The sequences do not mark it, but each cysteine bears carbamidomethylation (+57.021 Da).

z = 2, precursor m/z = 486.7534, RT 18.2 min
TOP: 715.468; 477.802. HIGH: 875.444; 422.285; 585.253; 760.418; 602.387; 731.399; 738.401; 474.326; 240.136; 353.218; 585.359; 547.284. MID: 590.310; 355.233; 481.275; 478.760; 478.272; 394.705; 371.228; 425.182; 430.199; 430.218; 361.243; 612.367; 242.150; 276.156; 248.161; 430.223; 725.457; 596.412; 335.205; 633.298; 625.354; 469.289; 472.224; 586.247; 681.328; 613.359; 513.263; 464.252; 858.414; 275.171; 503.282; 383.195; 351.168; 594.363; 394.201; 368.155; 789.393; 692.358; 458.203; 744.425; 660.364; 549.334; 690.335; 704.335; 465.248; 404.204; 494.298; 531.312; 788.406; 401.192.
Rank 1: PDGLSDIQK [99%]
PTMs: none
Precursor error: -0.1 ppm
Cleavages seen: 6 of 8
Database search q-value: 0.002
Measured neutral mass: 971.492 Da
Termini: one end was not made by the enzyme
Residues whose order the peaks leave open: G3-L4, Q8-K9
Identified fragments:
y2 +QK 275.171
y4 +DI 503.282
y5 +S 590.310
y7 +GL 760.418
y8 +D 875.444
b4 383.195
b6 +SD 585.253
y3-NH3 371.228
y8-NH3 858.414

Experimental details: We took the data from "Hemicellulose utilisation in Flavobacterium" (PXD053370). organism=Flavobacterium sp. F52. Experimental condition: strain: DSM2064 (UW101); material: whole cells; medium: minimal A medium with xyloglucan. Proteins were cut into peptides with trypsin. These spectra were measured on Orbitrap Fusion.